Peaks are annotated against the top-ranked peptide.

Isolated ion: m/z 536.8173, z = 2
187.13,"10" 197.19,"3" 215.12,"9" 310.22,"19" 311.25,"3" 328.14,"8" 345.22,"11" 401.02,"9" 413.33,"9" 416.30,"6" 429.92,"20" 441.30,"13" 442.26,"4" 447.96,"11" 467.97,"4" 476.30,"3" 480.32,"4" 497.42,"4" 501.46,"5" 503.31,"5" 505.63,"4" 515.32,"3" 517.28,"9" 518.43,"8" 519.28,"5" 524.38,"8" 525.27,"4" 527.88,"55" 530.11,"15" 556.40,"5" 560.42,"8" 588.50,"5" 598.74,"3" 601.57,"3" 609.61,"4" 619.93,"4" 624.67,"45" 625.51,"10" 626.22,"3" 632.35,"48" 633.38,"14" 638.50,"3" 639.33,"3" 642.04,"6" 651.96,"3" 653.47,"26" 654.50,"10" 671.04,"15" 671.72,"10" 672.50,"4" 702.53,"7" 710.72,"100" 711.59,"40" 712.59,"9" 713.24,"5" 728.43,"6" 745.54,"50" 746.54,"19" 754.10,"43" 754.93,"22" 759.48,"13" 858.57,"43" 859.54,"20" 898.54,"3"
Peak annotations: y3 +GIR at 345.22, y4 +A at 416.30, y5 +T at 517.28, y6 +D at 632.35, y7 +I at 745.54, y8 +L at 858.57, y8(2+) at 429.92, y9(2+) +T at 480.32, b2 +LT at 215.12, b3 +L at 328.14, b4 +I at 441.30, b5 +D at 556.40, b9 at 898.54, b2-H2O at 197.19, b3-H2O at 310.22, b6-H2O at 639.33, a2 at 187.13, a4 at 413.33, precursor-H2O(2+) at 527.88, b4 M+1 at 442.26, y6 M+1 at 633.38, y7 M+1 at 746.54, y8 M+1 at 859.54
Best match: LTLIDTAGIR
ID confidence: 99%
Formula: C47H85N13O15; Calculated mass: 1071.6288 Da; Precursor mass error: -8.2 ppm; Backbone bonds with an ion: 8 of 9; Observed mass: 1071.620 Da; Stretches of unproven order: G8-I9

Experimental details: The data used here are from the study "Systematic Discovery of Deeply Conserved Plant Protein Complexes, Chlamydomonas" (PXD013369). Sample source (organism): Chlamydomonas reinhardtii. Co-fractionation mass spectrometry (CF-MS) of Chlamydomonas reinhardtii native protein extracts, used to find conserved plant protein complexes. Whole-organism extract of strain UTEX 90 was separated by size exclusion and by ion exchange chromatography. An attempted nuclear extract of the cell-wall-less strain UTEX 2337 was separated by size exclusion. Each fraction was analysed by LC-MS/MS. Sample details: run type: fraction series; strain: UTEX 2337 (cell wall-less); material: whole cells; extract: nuclear extract (CelLytic PN kit); method: size exclusion fractionation (BioSep-SEC-s4000), Orbitrap Fusion; fraction: 34. Digestion enzyme: trypsin. MS2 resolution: low (0.5 m/z tolerance).